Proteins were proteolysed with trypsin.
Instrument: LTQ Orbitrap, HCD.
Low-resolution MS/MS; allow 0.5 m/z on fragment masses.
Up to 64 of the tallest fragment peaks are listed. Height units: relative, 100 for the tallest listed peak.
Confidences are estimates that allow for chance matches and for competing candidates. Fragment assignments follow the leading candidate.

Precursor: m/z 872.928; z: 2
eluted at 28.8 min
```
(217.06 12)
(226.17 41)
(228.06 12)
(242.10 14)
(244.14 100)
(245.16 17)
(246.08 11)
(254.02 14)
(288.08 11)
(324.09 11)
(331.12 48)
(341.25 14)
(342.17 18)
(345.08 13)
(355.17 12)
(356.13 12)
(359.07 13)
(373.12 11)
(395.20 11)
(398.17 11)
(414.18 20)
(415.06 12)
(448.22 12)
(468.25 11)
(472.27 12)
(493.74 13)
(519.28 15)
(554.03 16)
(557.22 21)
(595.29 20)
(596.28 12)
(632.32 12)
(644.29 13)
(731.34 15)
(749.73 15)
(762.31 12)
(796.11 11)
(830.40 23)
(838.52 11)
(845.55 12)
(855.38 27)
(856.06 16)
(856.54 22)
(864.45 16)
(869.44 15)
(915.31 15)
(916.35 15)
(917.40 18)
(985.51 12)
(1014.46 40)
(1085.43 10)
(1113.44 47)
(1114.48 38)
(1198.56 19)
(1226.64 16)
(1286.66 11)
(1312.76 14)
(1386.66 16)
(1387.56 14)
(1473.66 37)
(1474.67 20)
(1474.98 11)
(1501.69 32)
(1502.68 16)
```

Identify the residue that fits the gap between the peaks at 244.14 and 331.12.
The match is serine (S): gap 86.98, residue mass 87.03.

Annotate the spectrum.
y2 at 244.14, y3 at 331.12, y5 at 519.28, y6 at 632.32, y7 at 731.34, y8 at 830.40, b5 at 557.22, b6 at 644.29, b8 at 915.31, b9 at 1014.46, b10 at 1113.44, b11 at 1226.64, b14 at 1501.69, y2-H2O at 226.17, y12-NH3 at 1286.66, a3 at 228.06, a11 at 1198.56, a13 at 1386.66, a14 at 1473.66, a4 or y4-H2O at 414.18, b10 M+1 at 1114.48, b14 M+1 at 1502.68

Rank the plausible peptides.
(pyro)-QGSWDSRDVVLSTSPK - 0.99

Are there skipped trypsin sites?
Count: 1. Location: after R7.